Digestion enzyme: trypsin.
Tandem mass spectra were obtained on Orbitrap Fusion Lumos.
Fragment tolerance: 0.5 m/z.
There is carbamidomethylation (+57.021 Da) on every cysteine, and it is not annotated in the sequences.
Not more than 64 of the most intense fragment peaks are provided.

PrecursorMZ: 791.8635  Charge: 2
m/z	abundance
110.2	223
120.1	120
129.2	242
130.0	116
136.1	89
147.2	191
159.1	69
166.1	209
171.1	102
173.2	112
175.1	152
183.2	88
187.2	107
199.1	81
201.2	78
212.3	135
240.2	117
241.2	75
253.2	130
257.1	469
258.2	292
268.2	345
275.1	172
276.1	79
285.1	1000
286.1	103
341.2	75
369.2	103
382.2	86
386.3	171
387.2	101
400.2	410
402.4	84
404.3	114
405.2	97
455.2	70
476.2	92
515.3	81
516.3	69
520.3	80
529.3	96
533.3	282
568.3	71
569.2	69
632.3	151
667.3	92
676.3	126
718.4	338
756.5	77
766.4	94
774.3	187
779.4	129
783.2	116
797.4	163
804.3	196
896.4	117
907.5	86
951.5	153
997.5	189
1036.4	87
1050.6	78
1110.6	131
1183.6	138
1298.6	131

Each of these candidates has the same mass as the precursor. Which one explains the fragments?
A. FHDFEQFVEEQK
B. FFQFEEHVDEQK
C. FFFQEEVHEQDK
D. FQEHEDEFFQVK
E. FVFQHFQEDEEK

Best fit: A
Count of matched b and y ions: 19 for A, 4 for B, 2 for C, 5 for D and 5 for E.

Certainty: 0.99
Annotated peaks: [(110.2, "imm(H)"), (147.2, "y1"), (257.1, "a2"), (275.1, "y2"), (285.1, "b2"), (382.2, "b3-H2O"), (386.3, "y3-H2O"), (400.2, "b3"), (404.3, "y3"), (476.2, "b7^2"), (515.3, "y4-H2O"), (529.3, "b4-H2O"), (533.3, "y4"), (632.3, "y5"), (676.3, "b5"), (718.4, "y11^2"), (779.4, "y6"), (804.3, "b6"), (907.5, "y7"), (951.5, "b7"), (1036.4, "y8"), (1050.6, "b8"), (1183.6, "y9"), (1298.6, "y10")]